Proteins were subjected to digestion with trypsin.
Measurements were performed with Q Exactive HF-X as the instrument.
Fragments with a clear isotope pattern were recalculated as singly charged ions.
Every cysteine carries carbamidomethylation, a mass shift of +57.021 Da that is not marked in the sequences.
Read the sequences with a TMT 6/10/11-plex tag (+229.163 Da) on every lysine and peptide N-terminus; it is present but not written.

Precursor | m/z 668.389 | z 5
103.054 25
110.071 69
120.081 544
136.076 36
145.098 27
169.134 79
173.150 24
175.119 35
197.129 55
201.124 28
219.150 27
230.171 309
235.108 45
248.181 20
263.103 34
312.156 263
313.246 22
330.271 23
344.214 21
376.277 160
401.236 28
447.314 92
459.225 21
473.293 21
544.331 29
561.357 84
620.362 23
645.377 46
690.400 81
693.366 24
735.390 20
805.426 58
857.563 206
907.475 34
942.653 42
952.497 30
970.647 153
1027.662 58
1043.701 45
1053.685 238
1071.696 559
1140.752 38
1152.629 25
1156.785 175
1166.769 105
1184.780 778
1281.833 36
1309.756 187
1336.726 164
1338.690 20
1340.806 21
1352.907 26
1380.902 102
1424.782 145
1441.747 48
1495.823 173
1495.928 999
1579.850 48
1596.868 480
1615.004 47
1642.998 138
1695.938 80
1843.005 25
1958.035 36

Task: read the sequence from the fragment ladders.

For the precursor at m/z 668.389 in charge state 5+, the neutral mass is 3336.909 Da.

y series, reading in from the C-terminus, initial value water plus a proton (19.018):
y1 376.277: +357.259 = K(+229.16)
y2 447.314: +71.037 = A
y3 561.357: +114.043 = N
y4 690.400: +129.043 = E
y5 805.426: +115.026 = D
y6 952.497: +147.071 = F
y7 1309.756: +357.259 = K(+229.16)
y8 1424.782: +115.026 = D
y9 1495.823: +71.041 = A
y10 1596.868: +101.045 = T
y11 1695.938: +99.070 = V
y12 1843.005: +147.067 = F
y13 1958.035: +115.030 = D
The whole peptide (MH+) lies 1379.88 above the last y ion, matching an unread stretch

b ions, from the N-terminus, starting at a proton (1.007):
b1 344.214: +343.207 = N with the terminal +229.16
b2 401.236: +57.022 = G
b4 857.563: +456.327 = a gap, perhaps K(+229.16) + V
b5 970.647: +113.084 = L/I
b6 1071.696: +101.049 = T
b7 1184.780: +113.084 = L/I
b8 1281.833: +97.053 = P
b9 1380.902: +99.069 = V
b10 1495.928: +115.026 = D
b11 1642.998: +147.070 = F

Reading, N- to C-terminus: NG[gap 456.327]LTLPVDFVTADKFDENAK (unresolved stretches are given as masses). Leu and Ile weigh the same, so both are written L.

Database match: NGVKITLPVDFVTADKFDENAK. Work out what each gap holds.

456.327 Da is VK(tmt), whose residues add up to 456.326.
Its calculated mass is 3336.910 Da, and the precursor gives 3336.909.

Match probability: 99%
Marked peaks: immonium F 120.081 | int. PV-CO 169.134 | int. PV 197.129 | int. VT 201.124 | intact tag 230.171 | int. DF-CO 235.108 | int. DF 263.103 | int. PVD 312.156 | b1 344.214 | y1 376.277 | b2 401.236 | y2 447.314 | int. PVDF 459.225 | int. DK 473.293 | y3-NH3 544.331 | y3 561.357 | int. DKF 620.362 | int. TADK 645.377 | y4 690.400 | int. DKFD 735.390 | y5 805.426 | b4 857.563 | a5 942.653 | y6 952.497 | b5 970.647 | a6 1043.701 | b6-H2O 1053.685 | b6 1071.696 | a7 1156.785 | b7-H2O 1166.769 | b7 1184.780 | b8 1281.833 | y7 1309.756 | a9 1352.907 | b9 1380.902 | y8 1424.782 | y9 1495.823 | b10 1495.928 | y10-NH3 1579.850 | y10 1596.868 | a11 1615.004 | b11 1642.998 | y11 1695.938 | y12 1843.005 | y13 1958.035